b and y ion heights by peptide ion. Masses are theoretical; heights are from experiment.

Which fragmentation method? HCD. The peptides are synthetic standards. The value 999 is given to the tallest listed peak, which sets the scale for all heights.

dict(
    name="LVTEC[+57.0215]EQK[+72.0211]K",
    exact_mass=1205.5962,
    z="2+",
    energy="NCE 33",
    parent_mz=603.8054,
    mz=[147.113,213.160,314.207,347.229,475.287,893.403],
    i=[495,999,153,704,234,76],
    ann=["y(1)","b(2)","b(3)","y(2)","y(3)","y(6)"]
)

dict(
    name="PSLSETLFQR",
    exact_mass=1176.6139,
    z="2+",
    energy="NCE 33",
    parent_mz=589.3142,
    mz=[175.119,185.092,298.176,303.178,385.208,450.246,514.251,563.330,664.378,793.420,880.452,993.536,1080.568],
    i=[287,421,92,53,73,118,23,129,342,307,999,679,923],
    ann=["y(1)","b(2)","b(3)","y(2)","b(4)","y(3)","b(5)","y(4)","y(5)","y(6)","y(7)","y(8)","y(9)"]
)

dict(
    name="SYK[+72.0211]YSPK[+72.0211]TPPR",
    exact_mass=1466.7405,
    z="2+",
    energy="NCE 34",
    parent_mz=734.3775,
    mz=[175.119,251.103,272.172,369.224,384.224,427.740,451.219,470.272,614.282,670.388,701.314,767.441,854.473,1017.536,1217.652],
    i=[207,90,60,629,62,33,704,123,19,89,32,760,791,999,254],
    ann=["y(1)","b(2)","y(2)","y(3)","y(6)²⁺","y(7)²⁺","b(3)","y(4)","b(4)","y(5)","b(5)","y(6)","y(7)","y(8)","y(9)"]
)

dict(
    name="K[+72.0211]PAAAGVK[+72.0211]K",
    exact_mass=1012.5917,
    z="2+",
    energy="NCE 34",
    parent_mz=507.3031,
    mz=[147.113,298.176,347.229,369.213,407.245,434.250,440.250,446.297,503.319,511.287,568.309,574.356,645.393,667.377,716.430,813.483,867.493],
    i=[185,232,481,315,589,9,94,86,213,40,54,273,418,201,642,999,21],
    ann=["y(1)","b(2)","y(2)","b(3)","y(8)²⁺","b(8)²⁺","b(4)","y(3)","y(4)","b(5)","b(6)","y(5)","y(6)","b(7)","y(7)","y(8)","b(8)"]
)

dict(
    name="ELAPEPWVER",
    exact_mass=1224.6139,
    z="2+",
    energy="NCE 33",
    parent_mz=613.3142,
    mz=[175.119,243.134,304.162,314.171,343.685,403.230,456.732,492.251,540.266,589.309,686.362,815.405,912.457,983.495,1096.579],
    i=[79,278,49,33,276,65,137,28,4,72,999,115,891,232,4],
    ann=["y(1)","b(2)","y(2)","b(3)","y(5)²⁺","y(3)","y(7)²⁺","y(8)²⁺","b(5)","y(4)","y(5)","y(6)","y(7)","y(8)","y(9)"]
)

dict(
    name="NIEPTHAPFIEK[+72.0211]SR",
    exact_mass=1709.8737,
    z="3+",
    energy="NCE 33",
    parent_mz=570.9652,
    mz=[175.119,228.134,262.151,357.177,462.267,474.761,510.280,578.809,591.310,629.333,677.859,704.394,742.381,763.373,851.462,948.515,1019.552,1156.611,1257.659],
    i=[232,151,38,37,72,68,99,94,205,33,79,134,29,16,75,999,267,36,22],
    ann=["y(1)","b(2)","y(2)","b(3)","y(3)","y(7)²⁺","y(8)²⁺","y(9)²⁺","y(4)","y(10)²⁺","y(11)²⁺","y(5)","y(12)²⁺","b(7)","y(6)","y(7)","y(8)","y(9)","y(10)"]
)

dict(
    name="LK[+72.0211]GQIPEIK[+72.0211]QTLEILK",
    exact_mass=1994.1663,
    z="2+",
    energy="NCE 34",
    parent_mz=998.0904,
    mz=[147.113,260.197,314.207,371.229,373.281,499.287,502.324,612.372,615.408,640.366,692.408,716.455,838.467,844.514,1044.630,1157.714,1286.757,1383.809,1496.893,1681.974],
    i=[135,123,946,305,56,528,75,121,78,25,83,143,49,77,153,72,47,999,80,71],
    ann=["y(1)","y(2)","b(2)","b(3)","y(3)","b(4)","y(4)","b(5)","y(5)","b(10)²⁺","y(11)²⁺","y(6)","b(7)","y(7)","y(8)","y(9)","y(10)","y(11)","y(12)","y(14)"]
)

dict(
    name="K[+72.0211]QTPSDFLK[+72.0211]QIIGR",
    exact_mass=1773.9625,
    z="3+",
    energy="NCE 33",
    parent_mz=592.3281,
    mz=[175.119,232.140,329.182,345.224,393.745,430.230,450.287,458.309,586.367,614.314,673.377,729.341,786.483,876.410,899.567,989.494,1189.610],
    i=[237,422,397,440,97,289,27,507,999,17,15,249,849,171,177,196,29],
    ann=["y(1)","y(2)","b(2)","y(3)","y(6)²⁺","b(3)","y(7)²⁺","y(4)","y(5)","b(5)","y(11)²⁺","b(6)","y(6)","b(7)","y(7)","b(8)","b(9)"]
)

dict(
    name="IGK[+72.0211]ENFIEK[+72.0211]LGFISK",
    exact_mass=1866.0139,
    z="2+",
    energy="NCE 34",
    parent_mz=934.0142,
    mz=[147.113,171.113,234.145,347.229,371.229,494.297,500.271,551.319,664.403,761.383,864.519,874.467,993.562,1106.646,1203.626,1253.714,1367.757,1496.800],
    i=[318,123,658,367,999,259,378,846,508,133,477,57,739,575,103,339,389,268],
    ann=["y(1)","b(2)","y(2)","y(3)","b(3)","y(4)","b(4)","y(5)","y(6)","b(6)","y(7)","b(7)","y(8)","y(9)","b(9)","y(10)","y(11)","y(12)"]
)

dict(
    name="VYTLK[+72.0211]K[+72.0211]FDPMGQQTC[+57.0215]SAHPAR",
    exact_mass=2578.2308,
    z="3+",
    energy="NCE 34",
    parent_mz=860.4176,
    mz=[175.119,263.139,343.209,364.187,480.268,638.337],
    i=[999,397,790,206,224,136],
    ann=["y(1)","b(2)","y(3)","b(3)","y(4)","y(6)"]
)

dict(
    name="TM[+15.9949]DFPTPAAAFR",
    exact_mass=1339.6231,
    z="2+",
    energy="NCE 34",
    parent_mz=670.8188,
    mz=[175.119,249.090,316.679,322.187,364.117,393.224,464.262,511.186,632.352,733.399,830.452,977.520,1092.547],
    i=[124,213,19,21,470,19,24,38,192,71,999,204,214],
    ann=["y(1)","b(2)","y(6)²⁺","y(2)","b(3)","y(3)","y(4)","b(4)","y(6)","y(7)","y(8)","y(9)","y(10)"]
)